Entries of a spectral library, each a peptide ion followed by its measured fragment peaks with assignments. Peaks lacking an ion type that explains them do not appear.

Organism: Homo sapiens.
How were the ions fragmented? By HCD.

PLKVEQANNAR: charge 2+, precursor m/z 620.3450
m/z=175.120 | intensity=465 | ion=y1
m/z=183.149 | intensity=4658 | ion=a2
m/z=211.144 | intensity=2468 | ion=b2
m/z=228.170 | intensity=355 | ion=KV internal
m/z=229.119 | intensity=360 | ion=VE internal
m/z=242.186 | intensity=771 | ion=LK internal
m/z=339.240 | intensity=2537 | ion=b3
m/z=360.196 | intensity=366 | ion=y3
m/z=420.300 | intensity=470 | ion=b4-H2O
m/z=438.308 | intensity=2761 | ion=b4
m/z=474.240 | intensity=648 | ion=y4
m/z=506.764 | intensity=498 | ion=y9-NH3^2
m/z=507.263 | intensity=517 | ion=y9-NH3^2 iso1
m/z=515.276 | intensity=8657 | ion=y9^2
m/z=528.254 | intensity=366 | ion=y5-NH3
m/z=545.278 | intensity=2344 | ion=y5
m/z=567.354 | intensity=611 | ion=b5
m/z=571.817 | intensity=2129 | ion=y10^2
m/z=611.833 | intensity=1468 | ion=precursor-NH3^2
m/z=673.336 | intensity=3693 | ion=y6
m/z=802.379 | intensity=8231 | ion=y7
m/z=901.448 | intensity=10000 | ion=y8
m/z=1029.546 | intensity=4465 | ion=y9
P(correct): 0.99